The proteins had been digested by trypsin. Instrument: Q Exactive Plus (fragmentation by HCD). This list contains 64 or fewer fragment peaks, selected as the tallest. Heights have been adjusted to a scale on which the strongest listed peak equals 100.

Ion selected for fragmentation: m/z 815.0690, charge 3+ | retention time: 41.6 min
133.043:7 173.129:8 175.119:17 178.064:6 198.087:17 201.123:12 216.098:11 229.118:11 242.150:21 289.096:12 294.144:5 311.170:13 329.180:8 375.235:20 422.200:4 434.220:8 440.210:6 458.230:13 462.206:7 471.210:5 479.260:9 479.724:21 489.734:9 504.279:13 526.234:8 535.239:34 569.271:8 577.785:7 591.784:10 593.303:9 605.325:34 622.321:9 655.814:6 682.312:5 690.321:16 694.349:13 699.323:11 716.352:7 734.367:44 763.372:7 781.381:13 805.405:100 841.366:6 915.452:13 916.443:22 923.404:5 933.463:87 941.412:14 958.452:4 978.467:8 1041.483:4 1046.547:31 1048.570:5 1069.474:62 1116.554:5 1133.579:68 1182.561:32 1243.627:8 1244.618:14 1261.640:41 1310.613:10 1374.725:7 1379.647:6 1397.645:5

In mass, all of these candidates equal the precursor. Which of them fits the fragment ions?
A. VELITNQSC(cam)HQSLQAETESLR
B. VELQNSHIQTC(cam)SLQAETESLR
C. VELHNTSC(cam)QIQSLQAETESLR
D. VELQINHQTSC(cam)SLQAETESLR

C
The counts of b and y ions that match are 17 for A, 14 for B, 26 for C and 14 for D.

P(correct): 99%
Annotation: 133.04: C(cam) immonium | 175.12: y1 | 198.09: int(NT-H2O) | 201.12: a2 | 216.10: int(NT) | 229.12: b2 | 242.15: int(QI) | 289.10: int(C(cam)Q) | 311.17: int(IQS-H2O) | 329.18: int(IQS) | 375.24: y3 | 458.23: y8-H2O^2 | 462.21: b8-H2O^2 | 471.21: b8^2 | 479.26: b4 | 504.28: y4 | 526.23: b9-H2O^2 | 535.24: b9^2 | 591.78: b10^2 | 593.30: b5 | 605.33: y5 | 622.32: y11-H2O^2 | 655.81: b11^2 | 690.32: b12-H2O^2 | 694.35: b6 | 699.32: b12^2 | 716.35: y6-H2O | 734.37: y6 | 763.37: b7-H2O | 781.38: b7 | 805.41: y7 | 915.45: y8-H2O | 916.44: y8-NH3 | 923.40: b8-H2O | 933.46: y8 | 941.41: b8 | 1041.48: a9 | 1046.55: y9 | 1069.47: b9 | 1116.55: y10-NH3 | 1133.58: y10 | 1182.56: b10 | 1243.63: y11-H2O | 1244.62: y11-NH3 | 1261.64: y11 | 1310.61: b11 | 1374.73: y12 | 1379.65: b12-H2O | 1397.65: b12